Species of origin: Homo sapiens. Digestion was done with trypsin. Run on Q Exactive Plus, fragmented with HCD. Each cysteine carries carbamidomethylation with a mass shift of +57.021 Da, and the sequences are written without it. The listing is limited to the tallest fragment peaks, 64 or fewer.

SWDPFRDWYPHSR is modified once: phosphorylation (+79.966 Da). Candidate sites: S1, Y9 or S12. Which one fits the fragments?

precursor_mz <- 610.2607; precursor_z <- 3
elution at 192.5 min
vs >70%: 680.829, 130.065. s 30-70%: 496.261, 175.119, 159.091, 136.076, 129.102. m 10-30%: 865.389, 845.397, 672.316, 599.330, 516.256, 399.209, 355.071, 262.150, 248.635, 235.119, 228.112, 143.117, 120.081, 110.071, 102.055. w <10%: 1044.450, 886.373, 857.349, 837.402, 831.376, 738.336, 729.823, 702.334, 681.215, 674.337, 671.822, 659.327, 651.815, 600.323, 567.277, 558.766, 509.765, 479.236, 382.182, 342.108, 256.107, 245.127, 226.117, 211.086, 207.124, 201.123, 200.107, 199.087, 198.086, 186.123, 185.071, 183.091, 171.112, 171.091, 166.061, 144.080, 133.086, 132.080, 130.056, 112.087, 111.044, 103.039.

So it is S1: S[Phospho]WDPFRDWYPHSR. On the basis of y5 at 659.327, y10 2+ at 680.829 and y6 at 845.397, the site that fits is S1, not Y9. There is a fit between y4 2+ at 248.635, y4 at 496.261 and y10 2+ at 680.829 and S1, and none between y4 2+ at 248.635, y4 at 496.261 and y10 2+ at 680.829 and S12.

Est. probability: 99%
Matched peaks:
- y1, 175.119
- y2, 262.150
- y3, 399.209
- y3 2+, 200.107
- y4, 496.261
- y4 2+, 248.635
- y5, 659.327
- y6, 845.397
- y8 2+, 558.766
- y10 2+, 680.829
- y11 2+, 738.336
- y12 2+, 831.376
- y2-NH3, 245.127
- y3-NH3, 382.182
- y4-NH3, 479.236
- y10-H2O 2+, 671.822
- y10-NH3 2+, 672.316
- y11-NH3 2+, 729.823
- b2-H3PO4, 256.107
- b7-H3PO4, 886.373
- internal PH-CO, 207.124
- internal PH, 235.119
- internal DPFR, 516.256
- internal PFRDW, 702.334
- Imm-H, 110.071
- Imm-R-NH3, 112.087
- Imm-F, 120.081
- Imm-Y, 136.076
- Imm-W, 159.091